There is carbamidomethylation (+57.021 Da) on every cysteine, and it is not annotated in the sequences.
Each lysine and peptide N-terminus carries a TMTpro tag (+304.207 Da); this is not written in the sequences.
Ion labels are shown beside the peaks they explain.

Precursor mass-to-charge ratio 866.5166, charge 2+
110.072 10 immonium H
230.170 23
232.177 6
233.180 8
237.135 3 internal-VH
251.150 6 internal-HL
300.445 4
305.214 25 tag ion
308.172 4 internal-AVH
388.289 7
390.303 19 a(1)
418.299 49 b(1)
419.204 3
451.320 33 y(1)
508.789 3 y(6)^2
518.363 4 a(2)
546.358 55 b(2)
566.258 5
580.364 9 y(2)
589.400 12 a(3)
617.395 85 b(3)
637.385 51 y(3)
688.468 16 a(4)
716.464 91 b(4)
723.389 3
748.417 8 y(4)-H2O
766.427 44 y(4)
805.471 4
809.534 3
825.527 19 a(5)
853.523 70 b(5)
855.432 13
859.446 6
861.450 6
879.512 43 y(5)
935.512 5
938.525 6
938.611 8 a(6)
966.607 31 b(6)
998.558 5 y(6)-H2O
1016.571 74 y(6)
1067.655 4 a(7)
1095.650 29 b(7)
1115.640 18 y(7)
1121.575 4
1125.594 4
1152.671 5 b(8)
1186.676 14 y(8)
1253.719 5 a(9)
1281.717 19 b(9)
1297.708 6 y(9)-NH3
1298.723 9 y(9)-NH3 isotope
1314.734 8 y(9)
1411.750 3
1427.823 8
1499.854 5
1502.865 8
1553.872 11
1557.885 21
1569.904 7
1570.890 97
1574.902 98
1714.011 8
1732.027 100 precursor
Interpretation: LQAVHLEGEK - 0.99
PTMs: only the fixed ones | Molecular formula: C65[13C]14H132N16[15N]4O22 | Calculated monoisotopic mass: 1731.0176 Da | Explained intensity: 73% | Cleavages seen: 9 of 9 | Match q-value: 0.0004 | Protein match: Myomesin-2 (MYOM2, P54296) | Precursor neutral mass: 1731.019 Da | Residues whose order the peaks leave open: none

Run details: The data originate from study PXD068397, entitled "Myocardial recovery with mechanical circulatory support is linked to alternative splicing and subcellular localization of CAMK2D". Sample origin: Homo sapiens. Proteins were proteolysed with trypsin. MS used: Q Exactive HF-X. Processing: isotope clusters collapsed and converted to charge 1; other peaks left as measured.